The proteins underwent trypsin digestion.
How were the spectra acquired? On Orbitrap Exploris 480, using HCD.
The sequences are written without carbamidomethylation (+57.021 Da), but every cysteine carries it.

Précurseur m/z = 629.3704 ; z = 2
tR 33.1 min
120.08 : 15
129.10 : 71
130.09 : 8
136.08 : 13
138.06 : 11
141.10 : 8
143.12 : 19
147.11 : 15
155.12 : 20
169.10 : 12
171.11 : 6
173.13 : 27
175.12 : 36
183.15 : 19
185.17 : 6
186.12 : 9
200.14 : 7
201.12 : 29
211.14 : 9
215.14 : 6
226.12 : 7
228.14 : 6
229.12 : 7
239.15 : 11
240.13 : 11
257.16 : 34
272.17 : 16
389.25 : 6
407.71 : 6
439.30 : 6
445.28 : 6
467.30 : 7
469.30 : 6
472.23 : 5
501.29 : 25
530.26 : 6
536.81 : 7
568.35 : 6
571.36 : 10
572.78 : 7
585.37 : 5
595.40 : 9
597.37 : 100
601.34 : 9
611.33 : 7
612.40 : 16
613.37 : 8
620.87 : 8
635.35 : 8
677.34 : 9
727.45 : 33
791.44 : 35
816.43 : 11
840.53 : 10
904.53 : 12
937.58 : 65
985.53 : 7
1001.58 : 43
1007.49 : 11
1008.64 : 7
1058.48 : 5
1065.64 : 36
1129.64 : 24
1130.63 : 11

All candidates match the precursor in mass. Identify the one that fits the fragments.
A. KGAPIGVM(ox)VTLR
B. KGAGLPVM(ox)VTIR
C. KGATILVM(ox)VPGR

A
Matched fragment ions of the b and y series: 12 for A, 9 for B and 7 for C.

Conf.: 99%
Peaks accounted for:
p-CH4SO++: 597.37
y9-CH4SO: 937.58
y9: 1001.58
y1: 175.12
y11-CH4SO: 1065.64
y7: 791.44
b3: 257.16
y7-CH4SO: 727.45
y9++: 501.29
y11: 1129.64
b2-NH3: 169.10
y8: 904.53
b3-NH3: 240.13
b3-H2O: 239.15
y8-CH4SO: 840.53
y5-CH4SO: 571.36
b2: 186.12
y5: 635.35
internal GAP: 226.12
b5: 467.30
y10++: 536.81
y9-CH4SO++: 469.30
a5: 439.30
y3: 389.25